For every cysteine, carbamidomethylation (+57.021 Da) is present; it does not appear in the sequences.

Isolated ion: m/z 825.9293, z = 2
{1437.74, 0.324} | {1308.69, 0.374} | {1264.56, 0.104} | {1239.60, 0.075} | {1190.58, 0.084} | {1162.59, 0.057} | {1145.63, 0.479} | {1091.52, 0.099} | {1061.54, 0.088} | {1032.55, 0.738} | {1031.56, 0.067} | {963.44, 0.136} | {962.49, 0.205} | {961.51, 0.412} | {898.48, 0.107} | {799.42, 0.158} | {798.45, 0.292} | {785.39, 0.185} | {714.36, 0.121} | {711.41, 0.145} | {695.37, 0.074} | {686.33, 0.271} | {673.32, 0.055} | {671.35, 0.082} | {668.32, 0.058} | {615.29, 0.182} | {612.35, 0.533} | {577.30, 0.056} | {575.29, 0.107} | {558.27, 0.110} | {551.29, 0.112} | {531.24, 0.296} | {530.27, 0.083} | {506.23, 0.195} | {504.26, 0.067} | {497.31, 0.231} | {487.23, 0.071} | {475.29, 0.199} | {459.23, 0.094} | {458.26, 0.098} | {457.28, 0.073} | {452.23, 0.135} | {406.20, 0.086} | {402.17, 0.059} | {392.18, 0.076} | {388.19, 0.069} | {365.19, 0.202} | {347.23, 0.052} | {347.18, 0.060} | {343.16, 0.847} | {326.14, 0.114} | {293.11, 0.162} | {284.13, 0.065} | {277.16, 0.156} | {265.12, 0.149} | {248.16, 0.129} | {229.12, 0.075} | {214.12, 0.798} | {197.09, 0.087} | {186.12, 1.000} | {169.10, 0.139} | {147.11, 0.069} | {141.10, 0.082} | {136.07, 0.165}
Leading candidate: NVEYLAYSVHQVTK
Match confidence: 0.99
Calculated mass: 1649.8413 Da
Share of listed intensity explained: 67%
Order taken from the database: N1-V2
Explained peaks:
{1437.74, 0.324} <y12> | {1308.69, 0.374} <y11> | {1264.56, 0.104} <n/a> | {1239.60, 0.075} <n/a> | {1190.58, 0.084} <n/a> | {1162.59, 0.057} <n/a> | {1145.63, 0.479} <y10> | {1091.52, 0.099} <n/a> | {1061.54, 0.088} <n/a> | {1032.55, 0.738} <y9> | {1031.56, 0.067} <n/a> | {963.44, 0.136} <n/a> | {962.49, 0.205} <n/a> | {961.51, 0.412} <y8> | {898.48, 0.107} <n/a> | {799.42, 0.158} <n/a> | {798.45, 0.292} <y7> | {785.39, 0.185} <n/a> | {714.36, 0.121} <n/a> | {711.41, 0.145} <y6> | {695.37, 0.074} <n/a> | {686.33, 0.271} <n/a> | {673.32, 0.055} <b6-17> | {671.35, 0.082} <n/a> | {668.32, 0.058} <n/a> | {615.29, 0.182} <n/a> | {612.35, 0.533} <y5> | {577.30, 0.056} <n/a> | {575.29, 0.107} <n/a> | {558.27, 0.110} <n/a> | {551.29, 0.112} <n/a> | {531.24, 0.296} <n/a> | {530.27, 0.083} <n/a> | {506.23, 0.195} <b4> | {504.26, 0.067} <n/a> | {497.31, 0.231} <n/a> | {487.23, 0.071} <n/a> | {475.29, 0.199} <y4> | {459.23, 0.094} <n/a> | {458.26, 0.098} <y4-17> | {457.28, 0.073} <y4-18> | {452.23, 0.135} <int SVHQ> | {406.20, 0.086} <int EYL> | {402.17, 0.059} <n/a> | {392.18, 0.076} <int VEY> | {388.19, 0.069} <int EYL-18> | {365.19, 0.202} <int VHQ> | {347.23, 0.052} <y3> | {347.18, 0.060} <n/a> | {343.16, 0.847} <b3> | {326.14, 0.114} <b3-17> | {293.11, 0.162} <int EY> | {284.13, 0.065} <n/a> | {277.16, 0.156} <int YL> | {265.12, 0.149} <int EY-28> | {248.16, 0.129} <y2> | {229.12, 0.075} <int VE> | {214.12, 0.798} <b2> | {197.09, 0.087} <b2-17> | {186.12, 1.000} <a2> | {169.10, 0.139} <n/a> | {147.11, 0.069} <y1> | {141.10, 0.082} <n/a> | {136.07, 0.165} <n/a>

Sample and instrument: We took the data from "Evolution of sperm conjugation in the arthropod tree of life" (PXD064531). Recorded for this sample: organism: Cuerna striata; material: spermatostyles (pooled from several males); extract: SDS-PAGE gel slice, in-gel tryptic digest; fraction: gel slice 2. The peptides result from digestion with trypsin. Data acquired on Orbitrap Fusion Lumos.